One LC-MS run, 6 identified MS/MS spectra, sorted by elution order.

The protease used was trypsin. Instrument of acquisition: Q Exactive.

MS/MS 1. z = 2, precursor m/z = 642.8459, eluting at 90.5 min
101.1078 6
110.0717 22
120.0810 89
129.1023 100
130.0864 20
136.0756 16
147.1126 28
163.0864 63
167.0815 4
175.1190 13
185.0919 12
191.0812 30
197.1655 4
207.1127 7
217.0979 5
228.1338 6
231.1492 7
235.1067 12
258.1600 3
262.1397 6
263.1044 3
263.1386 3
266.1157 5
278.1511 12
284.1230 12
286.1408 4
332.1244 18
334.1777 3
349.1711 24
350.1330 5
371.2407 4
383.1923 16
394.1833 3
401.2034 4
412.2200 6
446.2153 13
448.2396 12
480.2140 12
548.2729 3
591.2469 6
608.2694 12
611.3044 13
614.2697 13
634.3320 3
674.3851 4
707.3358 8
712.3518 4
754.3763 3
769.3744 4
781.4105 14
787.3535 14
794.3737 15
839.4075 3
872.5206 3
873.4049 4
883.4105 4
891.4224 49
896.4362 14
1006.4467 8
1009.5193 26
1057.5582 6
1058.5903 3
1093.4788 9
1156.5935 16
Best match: KFLDGIYVSDK 0.99
Marked peaks:
101.1078 6 a1
110.0717 22 none
120.0810 89 imm. F
129.1023 100 y1-H2O
130.0864 20 y1-NH3
136.0756 16 imm. Y
147.1126 28 y1
163.0864 63 none
167.0815 4 none
175.1190 13 none
185.0919 12 none
191.0812 30 none
197.1655 4 none
207.1127 7 none
217.0979 5 none
228.1338 6 none
231.1492 7 none
235.1067 12 none
258.1600 3 b2-H2O
262.1397 6 y2
263.1044 3 none
263.1386 3 none
266.1157 5 none
278.1511 12 none
284.1230 12 none
286.1408 4 internal LDG
332.1244 18 none
334.1777 3 internal GIY
349.1711 24 y3
350.1330 5 none
371.2407 4 b3-H2O
383.1923 16 none
394.1833 3 none
401.2034 4 none
412.2200 6 none
446.2153 13 none
448.2396 12 y4
480.2140 12 none
548.2729 3 none
591.2469 6 none
608.2694 12 none
611.3044 13 y5
614.2697 13 none
634.3320 3 p-NH3++
674.3851 4 b6
707.3358 8 none
712.3518 4 none
754.3763 3 none
769.3744 4 none
781.4105 14 y7
787.3535 14 none
794.3737 15 none
839.4075 3 none
872.5206 3 none
873.4049 4 none
883.4105 4 none
891.4224 49 none
896.4362 14 y8
1006.4467 8 none
1009.5193 26 y9
1057.5582 6 none
1058.5903 3 none
1093.4788 9 none
1156.5935 16 y10

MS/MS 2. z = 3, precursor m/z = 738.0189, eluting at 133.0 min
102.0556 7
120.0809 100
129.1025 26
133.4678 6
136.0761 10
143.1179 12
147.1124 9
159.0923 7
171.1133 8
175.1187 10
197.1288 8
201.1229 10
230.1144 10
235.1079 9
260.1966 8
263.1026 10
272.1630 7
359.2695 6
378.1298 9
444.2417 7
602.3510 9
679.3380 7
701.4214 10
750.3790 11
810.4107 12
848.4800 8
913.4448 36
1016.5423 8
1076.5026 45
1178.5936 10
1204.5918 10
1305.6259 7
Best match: FDDTNPSKESNEFVENVLK 0.99
Source protein: glutamate--tRNA ligase (SHCRBa_185_C01_R_10, A0A059Q371)
Position in protein: 246-264
Marked peaks:
102.0556 7 imm. E
120.0809 100 imm. F
129.1025 26 y1-H2O
133.4678 6 none
136.0761 10 none
143.1179 12 none
147.1124 9 y1
159.0923 7 none
171.1133 8 none
175.1187 10 none
197.1288 8 none
201.1229 10 none
230.1144 10 none
235.1079 9 a2
260.1966 8 y2
263.1026 10 b2
272.1630 7 none
359.2695 6 y3
378.1298 9 b3
444.2417 7 none
602.3510 9 y5
679.3380 7 none
701.4214 10 y6
750.3790 11 none
810.4107 12 y14++
848.4800 8 y7
913.4448 36 none
1016.5423 8 none
1076.5026 45 none
1178.5936 10 y10
1204.5918 10 none
1305.6259 7 none
Further peaks fit a co-eluting peptide: GITQYYAFVEER [z=2] - b2 (171.1133), y1 (175.1187), b3 (272.1630), y5 (679.3380), y6 (750.3790), y7 (913.4448), y8 (1076.5026)

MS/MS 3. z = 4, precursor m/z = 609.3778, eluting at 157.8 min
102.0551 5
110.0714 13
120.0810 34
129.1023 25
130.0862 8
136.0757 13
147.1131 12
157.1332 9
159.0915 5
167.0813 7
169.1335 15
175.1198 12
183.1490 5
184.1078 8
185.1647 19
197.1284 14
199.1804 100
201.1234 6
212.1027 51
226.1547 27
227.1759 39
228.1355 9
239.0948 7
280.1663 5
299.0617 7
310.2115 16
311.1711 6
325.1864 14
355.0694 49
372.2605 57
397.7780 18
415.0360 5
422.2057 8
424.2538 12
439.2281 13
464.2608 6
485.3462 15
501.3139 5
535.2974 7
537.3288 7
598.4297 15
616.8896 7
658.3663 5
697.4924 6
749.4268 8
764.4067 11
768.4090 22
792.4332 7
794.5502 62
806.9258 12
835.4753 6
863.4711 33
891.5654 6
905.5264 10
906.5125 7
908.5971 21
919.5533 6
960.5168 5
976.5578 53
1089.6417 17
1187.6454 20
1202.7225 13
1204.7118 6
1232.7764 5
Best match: LLAGVTIAHGGVLPNINPVLLPKK 0.90
Marked peaks:
102.0551 5 none
110.0714 13 imm. H
120.0810 34 none
129.1023 25 y1-H2O
130.0862 8 y1-NH3
136.0757 13 none
147.1131 12 y1
157.1332 9 none
159.0915 5 none
167.0813 7 none
169.1335 15 internal PV-CO
175.1198 12 none
183.1490 5 none
184.1078 8 internal PN-CO
185.1647 19 none
197.1284 14 internal PV
199.1804 100 a2
201.1234 6 internal VT
212.1027 51 internal PN
226.1547 27 internal PK
227.1759 39 b2
228.1355 9 internal NI
239.0948 7 none
280.1663 5 none
299.0617 7 none
310.2115 16 internal VLP
311.1711 6 internal NPV
325.1864 14 internal LPN
355.0694 49 none
372.2605 57 y3
397.7780 18 y7++
415.0360 5 none
422.2057 8 none
424.2538 12 internal VLPN
439.2281 13 internal PNIN
464.2608 6 none
485.3462 15 y4
501.3139 5 y14+++
535.2974 7 none
537.3288 7 none
598.4297 15 y5
616.8896 7 y11++
658.3663 5 none
697.4924 6 y6
749.4268 8 none
764.4067 11 none
768.4090 22 none
792.4332 7 none
794.5502 62 y7
806.9258 12 none
835.4753 6 none
863.4711 33 none
891.5654 6 y8-NH3
905.5264 10 none
906.5125 7 none
908.5971 21 y8
919.5533 6 none
960.5168 5 none
976.5578 53 none
1089.6417 17 b12
1187.6454 20 none
1202.7225 13 b13
1204.7118 6 none
1232.7764 5 y11

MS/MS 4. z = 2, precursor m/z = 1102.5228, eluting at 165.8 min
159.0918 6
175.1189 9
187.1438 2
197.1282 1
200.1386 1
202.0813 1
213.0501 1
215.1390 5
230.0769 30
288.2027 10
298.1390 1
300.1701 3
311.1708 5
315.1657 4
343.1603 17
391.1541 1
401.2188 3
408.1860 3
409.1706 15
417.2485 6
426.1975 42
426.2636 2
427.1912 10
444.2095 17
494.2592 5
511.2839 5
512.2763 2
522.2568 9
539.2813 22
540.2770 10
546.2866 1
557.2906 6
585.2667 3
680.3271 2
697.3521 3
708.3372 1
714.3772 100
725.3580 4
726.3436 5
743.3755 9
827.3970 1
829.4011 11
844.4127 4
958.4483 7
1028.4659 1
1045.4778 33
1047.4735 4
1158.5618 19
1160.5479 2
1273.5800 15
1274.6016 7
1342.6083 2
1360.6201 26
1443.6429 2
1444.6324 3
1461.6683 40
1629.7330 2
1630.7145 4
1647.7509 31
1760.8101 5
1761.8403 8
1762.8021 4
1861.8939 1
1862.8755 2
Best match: DNLTLWTSDISEDPAEEIR 0.99
Source protein: 14-3-3 protein (SHCRBa_121_P14_F_240, A0A059Q1L8)
Position in protein: 232-250
Marked peaks:
159.0918 6 imm. W
175.1189 9 y1
187.1438 2 internal LT-CO
197.1282 1 internal LT-H2O
200.1386 1 none
202.0813 1 a2
213.0501 1 b2-NH3
215.1390 5 internal LT
230.0769 30 b2
288.2027 10 y2
298.1390 1 internal PAE
300.1701 3 internal LW
311.1708 5 none
315.1657 4 a3
343.1603 17 b3
391.1541 1 none
401.2188 3 internal TLW
408.1860 3 none
409.1706 15 none
417.2485 6 y3
426.1975 42 b4-H2O
426.2636 2 none
427.1912 10 none
444.2095 17 b4
494.2592 5 none
511.2839 5 none
512.2763 2 none
522.2568 9 none
539.2813 22 b5-H2O
540.2770 10 none
546.2866 1 y4
557.2906 6 b5
585.2667 3 none
680.3271 2 none
697.3521 3 y6-NH3
708.3372 1 none
714.3772 100 y6
725.3580 4 b6-H2O
726.3436 5 b6-NH3
743.3755 9 b6
827.3970 1 b7-NH3
829.4011 11 y7
844.4127 4 b7
958.4483 7 y8
1028.4659 1 b9-H2O
1045.4778 33 y9
1047.4735 4 none
1158.5618 19 y10
1160.5479 2 none
1273.5800 15 y11
1274.6016 7 none
1342.6083 2 y12-H2O
1360.6201 26 y12
1443.6429 2 y13-H2O
1444.6324 3 y13-NH3
1461.6683 40 y13
1629.7330 2 y14-H2O
1630.7145 4 y14-NH3
1647.7509 31 y14
1760.8101 5 y15
1761.8403 8 none
1762.8021 4 none
1861.8939 1 y16
1862.8755 2 none

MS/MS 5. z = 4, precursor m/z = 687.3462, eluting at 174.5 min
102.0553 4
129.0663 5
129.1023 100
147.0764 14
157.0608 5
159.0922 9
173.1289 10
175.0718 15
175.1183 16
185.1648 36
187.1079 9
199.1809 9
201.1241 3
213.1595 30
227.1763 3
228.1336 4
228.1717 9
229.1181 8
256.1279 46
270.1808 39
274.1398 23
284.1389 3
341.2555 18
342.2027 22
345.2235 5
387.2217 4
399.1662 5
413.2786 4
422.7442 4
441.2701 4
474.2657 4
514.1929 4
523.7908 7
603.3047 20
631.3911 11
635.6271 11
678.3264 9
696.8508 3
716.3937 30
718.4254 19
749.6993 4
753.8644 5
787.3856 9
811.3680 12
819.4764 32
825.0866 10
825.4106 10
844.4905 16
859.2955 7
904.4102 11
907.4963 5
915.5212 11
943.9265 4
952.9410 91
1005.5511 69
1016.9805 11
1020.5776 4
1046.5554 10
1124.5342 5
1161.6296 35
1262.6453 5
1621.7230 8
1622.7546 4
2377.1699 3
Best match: SSVLLDVKPWDDETDMAKLEEAVR 0.99
Marked peaks:
102.0553 4 imm. E
129.0663 5 none
129.1023 100 none
147.0764 14 a2
157.0608 5 b2-H2O
159.0922 9 imm. W
173.1289 10 none
175.0718 15 b2
175.1183 16 y1
185.1648 36 internal VL-CO
187.1079 9 internal SV
199.1809 9 internal LL-CO
201.1241 3 internal LD-CO
213.1595 30 internal VL
227.1763 3 internal LL
228.1336 4 none
228.1717 9 internal VK
229.1181 8 internal LD
256.1279 46 b3-H2O
270.1808 39 none
274.1398 23 b3
284.1389 3 internal PW
341.2555 18 none
342.2027 22 internal LLD
345.2235 5 y3
387.2217 4 b4
399.1662 5 internal PWD
413.2786 4 internal SVLL
422.7442 4 y7++
441.2701 4 internal VLLD
474.2657 4 y4
514.1929 4 internal PWDD
523.7908 7 y9++
603.3047 20 y5
631.3911 11 none
635.6271 11 y16+++
678.3264 9 y17+++
696.8508 3 none
716.3937 30 y6
718.4254 19 none
749.6993 4 y19+++
753.8644 5 y13++
787.3856 9 y20+++
811.3680 12 y14++
819.4764 32 none
825.0866 10 y21+++
825.4106 10 none
844.4905 16 y7
859.2955 7 none
904.4102 11 y15++
907.4963 5 none
915.5212 11 y8
943.9265 4 y16-H2O++
952.9410 91 y16++
1005.5511 69 none
1016.9805 11 y17++
1020.5776 4 none
1046.5554 10 y9
1124.5342 5 none
1161.6296 35 none
1262.6453 5 y11
1621.7230 8 y14
1622.7546 4 none
2377.1699 3 none

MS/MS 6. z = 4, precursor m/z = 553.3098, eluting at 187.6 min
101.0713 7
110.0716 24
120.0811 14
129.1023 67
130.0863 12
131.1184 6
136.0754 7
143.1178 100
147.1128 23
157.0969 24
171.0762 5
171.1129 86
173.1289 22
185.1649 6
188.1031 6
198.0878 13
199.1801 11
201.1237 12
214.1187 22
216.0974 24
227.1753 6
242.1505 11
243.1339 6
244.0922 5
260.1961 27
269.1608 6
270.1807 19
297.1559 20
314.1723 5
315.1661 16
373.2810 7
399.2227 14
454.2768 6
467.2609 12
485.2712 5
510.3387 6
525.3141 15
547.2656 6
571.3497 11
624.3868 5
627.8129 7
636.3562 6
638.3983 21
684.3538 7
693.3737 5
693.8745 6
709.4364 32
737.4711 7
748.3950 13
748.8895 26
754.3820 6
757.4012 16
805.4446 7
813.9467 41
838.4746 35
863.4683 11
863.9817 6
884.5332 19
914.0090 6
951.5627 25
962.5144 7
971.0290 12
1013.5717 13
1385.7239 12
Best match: VAVNTVIQNEKEFLDHIIK 0.99
Marked peaks:
101.0713 7 imm. Q
110.0716 24 imm. H
120.0811 14 imm. F
129.1023 67 y1-H2O
130.0863 12 y1-NH3
131.1184 6 none
136.0754 7 none
143.1178 100 a2
147.1128 23 y1
157.0969 24 none
171.0762 5 none
171.1129 86 b2
173.1289 22 internal TV-CO
185.1649 6 none
188.1031 6 internal NT-CO
198.0878 13 internal NT-H2O
199.1801 11 internal II-CO
201.1237 12 internal TV
214.1187 22 internal VN
216.0974 24 internal NT
227.1753 6 internal II
242.1505 11 internal IQ
243.1339 6 none
244.0922 5 internal NE
260.1961 27 y2
269.1608 6 none
270.1807 19 b3
297.1559 20 internal VNT-H2O
314.1723 5 none
315.1661 16 internal VNT
373.2810 7 y3
399.2227 14 none
454.2768 6 none
467.2609 12 b5-H2O
485.2712 5 b5
510.3387 6 y4
525.3141 15 none
547.2656 6 none
571.3497 11 none
624.3868 5 none
627.8129 7 none
636.3562 6 y10++
638.3983 21 none
684.3538 7 none
693.3737 5 y11++
693.8745 6 y11++ isotope
709.4364 32 none
737.4711 7 none
748.3950 13 y12-H2O++
748.8895 26 y12-NH3++
754.3820 6 none
757.4012 16 y12++
805.4446 7 none
813.9467 41 y13++
838.4746 35 none
863.4683 11 y14++
863.9817 6 none
884.5332 19 none
914.0090 6 y15++
951.5627 25 none
962.5144 7 y16-NH3++
971.0290 12 y16++
1013.5717 13 none
1385.7239 12 y11